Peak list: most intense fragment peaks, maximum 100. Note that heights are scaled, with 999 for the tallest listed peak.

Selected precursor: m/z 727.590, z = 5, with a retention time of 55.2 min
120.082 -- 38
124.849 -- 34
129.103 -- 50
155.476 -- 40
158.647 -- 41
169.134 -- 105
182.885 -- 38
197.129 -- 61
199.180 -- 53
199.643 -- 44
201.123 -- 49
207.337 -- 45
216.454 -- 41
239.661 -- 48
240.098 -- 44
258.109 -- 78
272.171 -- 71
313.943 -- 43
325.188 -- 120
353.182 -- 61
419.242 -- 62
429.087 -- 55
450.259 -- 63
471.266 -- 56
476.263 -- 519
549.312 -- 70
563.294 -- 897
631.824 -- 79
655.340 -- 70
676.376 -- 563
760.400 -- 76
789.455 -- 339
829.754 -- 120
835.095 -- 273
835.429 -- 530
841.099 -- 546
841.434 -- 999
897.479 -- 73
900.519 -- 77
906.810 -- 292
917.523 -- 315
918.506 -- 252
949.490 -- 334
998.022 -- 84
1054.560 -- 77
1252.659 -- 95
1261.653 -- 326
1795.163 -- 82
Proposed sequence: EQLAAVRLYVELHRGEELGGGQDPVQLLSGFPR [probable, 90%]
Matched intensity: 58%
Cleavages seen: 9 of 32
Protein: UBX domain-containing protein 1 (UBXN1, Q04323)
Location: 234-266
Measured neutral mass: 3632.914 Da
Assignments:
  120.082 imm F
  169.134 int. PV-CO
  197.129 int. PV
  201.123 int. LS
  240.098 b2-H2O
  258.109 b2
  272.171 y2
  325.188 int. PVQ
  353.182 b3-H2O
  419.242 y3
  450.259 y8-H2O++
  476.263 y4
  563.294 y5
  676.376 y6
  789.455 y7
  841.099 b23+++
  841.434 b23+++ isotope
  917.523 y8

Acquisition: The material is from Homo sapiens. For digestion, trypsin was used. Fragmentation: HCD.